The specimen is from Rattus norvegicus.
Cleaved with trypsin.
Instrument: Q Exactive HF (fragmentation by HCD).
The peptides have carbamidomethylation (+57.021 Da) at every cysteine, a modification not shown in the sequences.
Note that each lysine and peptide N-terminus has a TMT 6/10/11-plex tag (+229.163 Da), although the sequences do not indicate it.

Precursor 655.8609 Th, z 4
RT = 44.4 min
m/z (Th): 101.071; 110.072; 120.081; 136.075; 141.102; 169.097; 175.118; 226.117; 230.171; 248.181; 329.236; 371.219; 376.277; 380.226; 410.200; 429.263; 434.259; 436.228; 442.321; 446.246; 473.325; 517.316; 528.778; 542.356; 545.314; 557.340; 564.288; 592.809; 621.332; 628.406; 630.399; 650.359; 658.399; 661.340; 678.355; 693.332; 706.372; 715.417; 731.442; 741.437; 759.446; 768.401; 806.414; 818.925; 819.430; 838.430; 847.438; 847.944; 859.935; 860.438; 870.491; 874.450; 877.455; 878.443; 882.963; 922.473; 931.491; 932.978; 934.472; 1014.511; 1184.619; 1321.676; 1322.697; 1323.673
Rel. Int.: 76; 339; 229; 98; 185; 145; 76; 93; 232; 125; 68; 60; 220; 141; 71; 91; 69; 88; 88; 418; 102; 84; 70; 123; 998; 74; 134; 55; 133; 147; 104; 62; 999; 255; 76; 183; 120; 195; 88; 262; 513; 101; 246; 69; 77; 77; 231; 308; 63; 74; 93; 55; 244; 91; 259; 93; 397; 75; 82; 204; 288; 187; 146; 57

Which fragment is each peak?
imm. Q at 101.071; imm. H at 110.072; imm. F at 120.081; internal-PA-CO at 141.102; internal-PA at 169.097; y(1)+ at 175.118; internal-PAG at 226.117; intact tag at 230.171; y(4)+ at 436.228; b(2)+ at 446.246; a(3)+ at 517.316; b(3)+ at 545.314; y(5)+ at 564.288; y(11)++ at 592.809; y(18)+++ at 621.332; a(4)+ at 630.399; b(4)+ at 658.399; y(12)++ at 661.340; y(6)+ at 693.332; b(5)-H2O+ at 741.437; b(5)+ at 759.446; y(14)++ at 768.401; y(7)+ at 806.414; y(15)++ at 818.925; y(15)++ M+1 at 819.430; y(16)-H2O++ at 838.430; y(16)++ at 847.438; y(16)++ M+1 at 847.944; y(8)-NH3+ at 860.438; y(17)-NH3++ at 874.450; y(8)+ at 877.455; y(17)++ at 882.963; y(18)-H2O++ at 922.473; y(18)++ at 931.491; y(9)+ at 1014.511; y(11)+ at 1184.619; y(12)+ at 1321.676

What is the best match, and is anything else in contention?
{"TDVLTPAGTTIHGLHALEQGGFR": "very strong"}